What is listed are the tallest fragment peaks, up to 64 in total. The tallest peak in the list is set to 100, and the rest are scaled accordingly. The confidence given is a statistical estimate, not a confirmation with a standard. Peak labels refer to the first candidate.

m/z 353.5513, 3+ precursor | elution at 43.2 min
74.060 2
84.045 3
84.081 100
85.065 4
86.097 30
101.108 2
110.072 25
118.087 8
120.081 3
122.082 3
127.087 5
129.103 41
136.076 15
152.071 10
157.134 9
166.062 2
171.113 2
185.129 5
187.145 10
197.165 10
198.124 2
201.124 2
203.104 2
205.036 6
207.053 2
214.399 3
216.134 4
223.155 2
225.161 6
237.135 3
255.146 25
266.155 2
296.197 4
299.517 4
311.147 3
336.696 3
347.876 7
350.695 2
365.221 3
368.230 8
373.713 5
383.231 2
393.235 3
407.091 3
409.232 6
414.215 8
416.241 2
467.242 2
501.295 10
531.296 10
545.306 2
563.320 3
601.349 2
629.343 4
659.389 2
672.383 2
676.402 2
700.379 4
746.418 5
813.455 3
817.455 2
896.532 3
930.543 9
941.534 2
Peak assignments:
118.087,y1 +V
255.146,y2 +H
368.230,y3 +L
531.296,y4 +Y
266.155,y4++
659.389,y5 +K
746.418,y6 +S
373.713,y6++
817.455,y7 +A
409.232,y7++
930.543,y8 +L
237.135,y2-H2O
225.161,b2-NH3
296.197,b3-NH3
383.231,b4-NH3
101.108,a1
347.876,prec-NH3+++
414.215,internal YLH
84.081,imm K-NH3
86.097,imm L/I
110.072,imm H
136.076,imm Y
Rank 1: KLASKYLHV, probability 0.99
Molecular formula: C50H83N13O12 | Monoisotopic mass: 1057.6284 Da | Intensity explained: 60% | Bonds covered: 8 of 8 | Protein: Sorting nexin-2 (SNX2, O60749) | Taxon: Homo sapiens | Observed mass: 1057.632 Da

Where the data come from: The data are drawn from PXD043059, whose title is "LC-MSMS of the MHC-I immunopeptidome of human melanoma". Material from Homo sapiens was analysed. The sample: extract: MHC class I immunoprecipitated peptides. No enzymatic digestion preceded the measurement of these peptides. Recorded on orbitrap.